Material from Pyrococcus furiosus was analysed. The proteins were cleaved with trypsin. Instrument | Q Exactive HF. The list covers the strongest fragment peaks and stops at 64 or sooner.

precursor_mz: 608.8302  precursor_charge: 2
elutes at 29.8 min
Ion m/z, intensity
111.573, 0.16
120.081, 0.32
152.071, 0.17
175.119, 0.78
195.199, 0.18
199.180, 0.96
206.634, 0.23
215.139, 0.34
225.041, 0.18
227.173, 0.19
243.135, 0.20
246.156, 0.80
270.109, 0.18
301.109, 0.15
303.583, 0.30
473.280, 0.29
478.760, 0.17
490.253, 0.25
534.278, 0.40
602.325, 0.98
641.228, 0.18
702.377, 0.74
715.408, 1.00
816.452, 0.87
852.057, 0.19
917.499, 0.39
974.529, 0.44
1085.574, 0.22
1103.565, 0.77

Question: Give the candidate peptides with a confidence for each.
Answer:
#1 IEGTTLENLAR: 0.99

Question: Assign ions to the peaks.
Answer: 175.119 y1 | 215.139 a2 | 243.135 b2 | 246.156 y2 | 473.280 y4 | 478.760 y9-H2O²⁺ | 602.325 y5 | 715.408 y6 | 816.452 y7 | 917.499 y8 | 974.529 y9 | 1085.574 y10-H2O | 1103.565 y10

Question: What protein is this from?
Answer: DNA-directed RNA polymerase subunit Rpo1C (rpo1C, Q8U0M5), residues 140 to 150.

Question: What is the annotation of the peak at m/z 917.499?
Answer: m/z 917.499 is identified as y8, representing the last 8 residues (TTLENLAR), charge 1+.